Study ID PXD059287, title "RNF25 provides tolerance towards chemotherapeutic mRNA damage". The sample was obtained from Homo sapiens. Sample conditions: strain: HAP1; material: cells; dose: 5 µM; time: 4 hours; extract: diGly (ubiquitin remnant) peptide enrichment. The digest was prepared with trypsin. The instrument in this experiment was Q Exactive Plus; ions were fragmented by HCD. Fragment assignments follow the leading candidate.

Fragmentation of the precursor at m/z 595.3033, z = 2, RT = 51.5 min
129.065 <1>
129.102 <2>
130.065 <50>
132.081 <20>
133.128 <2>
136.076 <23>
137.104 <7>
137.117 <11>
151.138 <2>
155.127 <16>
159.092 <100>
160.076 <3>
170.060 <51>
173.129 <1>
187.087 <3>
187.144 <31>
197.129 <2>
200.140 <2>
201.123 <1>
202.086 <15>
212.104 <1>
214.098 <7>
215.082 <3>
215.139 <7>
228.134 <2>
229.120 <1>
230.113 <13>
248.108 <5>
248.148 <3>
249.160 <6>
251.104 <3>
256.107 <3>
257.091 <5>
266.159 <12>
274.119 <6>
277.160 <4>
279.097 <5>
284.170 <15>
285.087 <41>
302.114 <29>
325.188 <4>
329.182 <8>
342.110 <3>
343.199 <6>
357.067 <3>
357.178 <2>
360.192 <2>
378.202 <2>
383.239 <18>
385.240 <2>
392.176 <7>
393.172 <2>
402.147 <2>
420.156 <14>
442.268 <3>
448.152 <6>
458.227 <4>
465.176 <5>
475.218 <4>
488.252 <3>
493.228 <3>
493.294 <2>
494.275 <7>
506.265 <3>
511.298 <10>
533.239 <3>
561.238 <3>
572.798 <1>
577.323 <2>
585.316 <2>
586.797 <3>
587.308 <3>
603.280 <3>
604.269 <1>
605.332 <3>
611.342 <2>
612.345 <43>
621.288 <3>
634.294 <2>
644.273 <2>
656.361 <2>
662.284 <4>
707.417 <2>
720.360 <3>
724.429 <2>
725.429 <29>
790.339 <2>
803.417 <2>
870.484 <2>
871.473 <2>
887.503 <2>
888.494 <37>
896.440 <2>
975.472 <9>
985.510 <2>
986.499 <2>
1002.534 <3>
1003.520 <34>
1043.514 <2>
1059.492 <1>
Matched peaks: 136.076: imm(Y); 137.117: y1-H2O; 155.127: y1; 159.092: imm(W); 187.144: internal LT-CO; 197.129: internal LT-H2O; 200.140: internal QV-CO; 201.123: internal VE-CO; 212.104: internal TQ-H2O; 215.139: internal LT; 228.134: internal QV; 229.120: internal VE; 230.113: internal TQ; 251.104: internal DY-CO; 266.159: y2-H2O; 274.119: a2; 279.097: internal DY; 284.170: y2; 302.114: b2; 325.188: internal LTQ-H2O; 329.182: internal TQV; 343.199: internal LTQ; 357.178: internal QVE; 360.192: internal YLT-H2O; 378.202: internal YLT; 383.239: y3; 442.268: internal LTQV; 458.227: internal TQVE; 465.176: b3; 493.228: internal DYLT; 494.275: y4-NH3; 506.265: internal YLTQ; 511.298: y4; 612.345: y5; 707.417: y6-H2O; 725.429: y6; 790.339: b6-NH3; 870.484: y7-H2O; 871.473: y7-NH3; 888.494: y7; 985.510: y8-H2O; 986.499: y8-NH3; 1003.520: y8
Rank 1: WDYLTQVEK[+8.0142]
Probability: 0.99
PTMs: a heavy SILAC label on K9
Precursor error: +1.2 ppm
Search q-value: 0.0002
Protein: Calcyclin-binding protein (CACYBP, Q9HB71)
Residues: 163-171
Taxon: Homo sapiens
Neutral mass: 1188.592 Da